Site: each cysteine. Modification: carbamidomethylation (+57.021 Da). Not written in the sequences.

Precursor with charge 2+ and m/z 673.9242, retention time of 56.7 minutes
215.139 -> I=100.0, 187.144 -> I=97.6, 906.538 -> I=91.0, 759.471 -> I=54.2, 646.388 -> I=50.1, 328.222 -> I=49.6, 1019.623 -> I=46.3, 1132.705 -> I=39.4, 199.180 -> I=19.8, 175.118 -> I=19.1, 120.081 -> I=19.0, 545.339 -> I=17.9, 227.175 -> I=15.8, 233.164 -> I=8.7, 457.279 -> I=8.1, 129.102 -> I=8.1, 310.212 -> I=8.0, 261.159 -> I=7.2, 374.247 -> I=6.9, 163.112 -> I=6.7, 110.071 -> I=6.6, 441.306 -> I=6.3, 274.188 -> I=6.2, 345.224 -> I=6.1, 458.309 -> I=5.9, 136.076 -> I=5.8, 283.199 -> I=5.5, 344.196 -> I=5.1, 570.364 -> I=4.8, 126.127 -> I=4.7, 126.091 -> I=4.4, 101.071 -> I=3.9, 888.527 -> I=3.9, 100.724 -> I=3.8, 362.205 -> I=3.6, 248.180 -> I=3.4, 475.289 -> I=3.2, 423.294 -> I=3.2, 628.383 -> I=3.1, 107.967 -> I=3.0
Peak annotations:
m/z 120.081: imm(F)
m/z 175.118: y(1)
m/z 187.144: a(2)
m/z 199.180: int. IL-CO
m/z 215.139: b(2)
m/z 227.175: int. IL
m/z 233.164: int. LF-CO
m/z 261.159: int. LF
m/z 274.188: y(2)
m/z 310.212: b(3)-H2O
m/z 328.222: b(3)
m/z 344.196: int. FLT-H2O
m/z 345.224: y(3)
m/z 362.205: int. FLT
m/z 423.294: b(4)-H2O
m/z 441.306: b(4)
m/z 458.309: y(4)
m/z 475.289: int. LFLT
m/z 545.339: y(5)
m/z 570.364: b(5)-H2O
m/z 646.388: y(6)
m/z 759.471: y(7)
m/z 888.527: y(8)-H2O
m/z 906.538: y(8)
m/z 1019.623: y(9)
m/z 1132.705: y(10)
Best match: TILLFLTSLAVR (0.99)
Modified residues: none
Formula: C64H111N15O16
Calculated monoisotopic mass: 1345.8333 Da
Error: +0.4 ppm
Cleavages seen: 10 of 11
Protein: Peptidase M48 domain-containing protein (SCO2582, Q9RDK4)
Protein positions: 155-166
Protein's organism: Streptomyces coelicolor

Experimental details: Material from Streptomyces coelicolor was analysed. Experimental condition: strain: M145; material: mycelium cells; medium: TSB with 50 mM glucose; time: log phase, 2 days. The enzyme used for digestion was trypsin. Instrument = Q Exactive HF-X; fragmentation = HCD.